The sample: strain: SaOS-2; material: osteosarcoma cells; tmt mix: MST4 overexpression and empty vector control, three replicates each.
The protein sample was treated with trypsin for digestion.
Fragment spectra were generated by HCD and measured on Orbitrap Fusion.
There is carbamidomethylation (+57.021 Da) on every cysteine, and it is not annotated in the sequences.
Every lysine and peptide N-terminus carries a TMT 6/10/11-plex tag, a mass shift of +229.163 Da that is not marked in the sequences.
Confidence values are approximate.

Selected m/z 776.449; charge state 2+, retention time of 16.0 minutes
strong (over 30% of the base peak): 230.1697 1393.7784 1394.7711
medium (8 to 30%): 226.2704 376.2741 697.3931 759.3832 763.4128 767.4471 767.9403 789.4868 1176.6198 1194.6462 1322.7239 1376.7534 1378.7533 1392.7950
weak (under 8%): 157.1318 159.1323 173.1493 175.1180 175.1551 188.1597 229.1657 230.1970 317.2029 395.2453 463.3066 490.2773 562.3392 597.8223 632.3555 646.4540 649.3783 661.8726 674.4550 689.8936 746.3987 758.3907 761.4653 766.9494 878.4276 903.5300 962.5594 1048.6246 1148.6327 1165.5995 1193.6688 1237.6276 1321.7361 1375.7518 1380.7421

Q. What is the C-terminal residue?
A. Lysine, K.

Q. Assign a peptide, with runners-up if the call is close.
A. SKDNSGEK
Reliability: secure, 99%
Competing matches: n/a

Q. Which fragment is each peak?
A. tag ion at 230.1697; b_1 at 317.2029; y_1 at 376.2741; y_3 at 562.3392; y_4-NH3 at 632.3555; a_2 at 646.4540; y_4 at 649.3783; b_2 at 674.4550; y_5-NH3 at 746.3987; y_5 at 763.4128; parent-H2O++ at 767.4471; parent-NH3++ at 767.9403; b_3 at 789.4868; y_6 at 878.4276; b_4 at 903.5300; a_7 at 1148.6327; b_7 at 1176.6198

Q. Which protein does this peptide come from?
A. Histone deacetylase 2 (HDAC2, Q92769), residues 467 to 474.